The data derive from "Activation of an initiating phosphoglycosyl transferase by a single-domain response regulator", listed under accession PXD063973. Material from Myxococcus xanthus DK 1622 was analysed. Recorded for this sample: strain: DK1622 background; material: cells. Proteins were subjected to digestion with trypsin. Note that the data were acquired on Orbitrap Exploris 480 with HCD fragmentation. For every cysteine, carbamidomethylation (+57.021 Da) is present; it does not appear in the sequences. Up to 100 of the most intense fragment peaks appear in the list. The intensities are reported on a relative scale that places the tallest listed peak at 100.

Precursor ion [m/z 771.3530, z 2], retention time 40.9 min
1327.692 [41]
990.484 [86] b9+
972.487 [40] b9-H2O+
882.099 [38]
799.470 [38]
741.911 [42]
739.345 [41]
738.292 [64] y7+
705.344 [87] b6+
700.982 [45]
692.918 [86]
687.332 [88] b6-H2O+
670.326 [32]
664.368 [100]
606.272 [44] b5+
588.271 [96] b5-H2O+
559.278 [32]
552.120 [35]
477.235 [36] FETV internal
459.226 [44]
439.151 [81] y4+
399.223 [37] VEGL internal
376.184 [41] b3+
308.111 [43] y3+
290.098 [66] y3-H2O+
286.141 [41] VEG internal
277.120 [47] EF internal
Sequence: VEFETVVEGLMSDS
How sure: 0.99
Molecular formula: C66H104N14O26S
Monoisotopic mass: 1540.6967 Da
Precursor error: -3.4 ppm
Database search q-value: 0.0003
Observed mass: 1540.691 Da